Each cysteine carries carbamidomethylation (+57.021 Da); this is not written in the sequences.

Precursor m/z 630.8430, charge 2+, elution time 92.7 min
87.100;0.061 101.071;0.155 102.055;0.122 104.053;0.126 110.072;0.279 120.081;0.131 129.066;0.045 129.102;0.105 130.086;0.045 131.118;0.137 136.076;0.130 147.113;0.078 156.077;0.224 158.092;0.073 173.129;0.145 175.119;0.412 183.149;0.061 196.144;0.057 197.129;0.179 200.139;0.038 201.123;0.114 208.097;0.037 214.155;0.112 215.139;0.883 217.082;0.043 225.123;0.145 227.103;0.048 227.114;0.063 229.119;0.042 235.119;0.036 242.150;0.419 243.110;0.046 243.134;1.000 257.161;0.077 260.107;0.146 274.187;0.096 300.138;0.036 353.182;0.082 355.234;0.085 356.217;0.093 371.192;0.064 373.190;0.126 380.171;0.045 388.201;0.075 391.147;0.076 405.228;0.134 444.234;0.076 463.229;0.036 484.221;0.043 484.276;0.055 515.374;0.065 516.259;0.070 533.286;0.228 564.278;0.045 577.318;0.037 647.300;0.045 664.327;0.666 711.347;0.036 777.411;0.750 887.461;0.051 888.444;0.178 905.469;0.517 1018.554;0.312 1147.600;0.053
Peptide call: LEIQIMQMVR
Match confidence: secure
Elemental formula: C54H97N15O15S2 | Precursor error: -1.2 ppm | Intensity explained: 74% | Bonds covered: 9 of 9 | From protein: Arginine--tRNA ligase (argS, Q932F6) | Location: 362-371 | Precursor neutral mass: 1259.671 Da
Assigned peaks:
87.100;0.061(n/a) 101.071;0.155(immonium Q) 102.055;0.122(immonium E) 104.053;0.126(immonium M) 110.072;0.279(n/a) 120.081;0.131(n/a) 129.066;0.045(n/a) 129.102;0.105(n/a) 130.086;0.045(n/a) 131.118;0.137(n/a) 136.076;0.130(n/a) 147.113;0.078(n/a) 156.077;0.224(n/a) 158.092;0.073(y1-NH3) 173.129;0.145(n/a) 175.119;0.412(y1) 183.149;0.061(n/a) 196.144;0.057(n/a) 197.129;0.179(n/a) 200.139;0.038(n/a) 201.123;0.114(n/a) 208.097;0.037(n/a) 214.155;0.112(IQ-CO internal) 215.139;0.883(a2) 217.082;0.043(n/a) 225.123;0.145(b2-H2O) 227.103;0.048(n/a) 227.114;0.063(n/a) 229.119;0.042(n/a) 235.119;0.036(n/a) 242.150;0.419(IQ internal) 243.110;0.046(n/a) 243.134;1.000(b2) 257.161;0.077(y2-NH3) 260.107;0.146(MQ internal) 274.187;0.096(y2) 300.138;0.036(n/a) 353.182;0.082(EIQ-H2O internal) 355.234;0.085(IQI internal) 356.217;0.093(b3) 371.192;0.064(EIQ internal) 373.190;0.126(QIM internal) 380.171;0.045(n/a) 388.201;0.075(y3-NH3) 391.147;0.076(MQM internal) 405.228;0.134(y3) 444.234;0.076(n/a) 463.229;0.036(n/a) 484.221;0.043(n/a) 484.276;0.055(b4) 515.374;0.065(n/a) 516.259;0.070(y4-NH3) 533.286;0.228(y4) 564.278;0.045(n/a) 577.318;0.037(n/a) 647.300;0.045(y5-NH3) 664.327;0.666(y5) 711.347;0.036(n/a) 777.411;0.750(y6) 887.461;0.051(n/a) 888.444;0.178(y7-NH3) 905.469;0.517(y7) 1018.554;0.312(y8) 1147.600;0.053(y9)

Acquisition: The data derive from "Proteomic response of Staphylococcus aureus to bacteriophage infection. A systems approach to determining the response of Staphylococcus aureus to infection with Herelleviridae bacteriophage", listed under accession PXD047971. Taxon: Staphylococcus aureus. Recorded for this sample: strain: SA191REV (sequence type 239); material: cells; medium: LB. Proteins were proteolysed with trypsin. Instrument | Q Exactive HF.